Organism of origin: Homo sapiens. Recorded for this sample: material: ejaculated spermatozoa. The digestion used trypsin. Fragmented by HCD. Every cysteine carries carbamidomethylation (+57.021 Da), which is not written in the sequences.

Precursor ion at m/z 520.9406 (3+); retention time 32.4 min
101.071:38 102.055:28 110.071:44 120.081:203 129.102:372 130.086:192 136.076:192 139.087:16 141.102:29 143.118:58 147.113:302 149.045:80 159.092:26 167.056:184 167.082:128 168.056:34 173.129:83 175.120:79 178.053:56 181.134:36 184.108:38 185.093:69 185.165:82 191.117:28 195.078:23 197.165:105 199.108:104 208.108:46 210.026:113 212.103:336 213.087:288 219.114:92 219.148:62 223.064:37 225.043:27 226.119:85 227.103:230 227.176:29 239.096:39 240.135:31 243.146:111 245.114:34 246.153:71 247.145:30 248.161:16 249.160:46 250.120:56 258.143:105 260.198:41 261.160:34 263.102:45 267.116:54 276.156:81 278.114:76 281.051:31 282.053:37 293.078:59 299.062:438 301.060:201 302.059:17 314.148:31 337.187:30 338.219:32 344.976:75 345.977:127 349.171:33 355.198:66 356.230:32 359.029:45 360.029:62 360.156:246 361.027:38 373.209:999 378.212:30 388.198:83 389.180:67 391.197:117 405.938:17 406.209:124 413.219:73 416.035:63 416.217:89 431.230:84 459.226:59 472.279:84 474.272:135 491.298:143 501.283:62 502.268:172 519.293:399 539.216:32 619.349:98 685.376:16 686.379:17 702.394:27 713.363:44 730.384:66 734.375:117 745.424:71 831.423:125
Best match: KNYIPNPDFVPEK
Confidence: 0.99
Modifications: none | Formula: C73H109N17O21 | Matched intensity: 50% | Backbone bonds with an ion: 10 of 12 | Observed mass: 1559.800 Da | Residues whose order the peaks leave open: K1-N2, P5-N6
Identified fragments:
| m/z | ion |
|---|---|
| 147.113 | y_1 |
| 276.156 | y_2 |
| 373.209 | y_3 |
| 472.279 | y_4 |
| 619.349 | y_5 |
| 734.375 | y_6 |
| 831.423 | y_7 |
| 416.217 | y_7(2+) |
| 243.146 | b_2 |
| 406.209 | b_3 |
| 519.293 | b_4 |
| 730.384 | b_6 |
| 129.102 | y_1-H2O |
| 130.086 | y_1-NH3 |
| 258.143 | y_2-H2O |
| 355.198 | y_3-H2O |
| 226.119 | b_2-NH3 |
| 388.198 | b_3-H2O |
| 389.180 | b_3-NH3 |
| 501.283 | b_4-H2O |
| 502.268 | b_4-NH3 |
| 713.363 | b_6-NH3 |
| 378.212 | a_3 |
| 491.298 | a_4 |
| 702.394 | a_6 |
| 360.156 | internal PDF |
| 391.197 | internal NYI |
| 459.226 | internal PDFV |
| 102.055 | Imm-E |
| 120.081 | Imm-F |
| 136.076 | Imm-Y |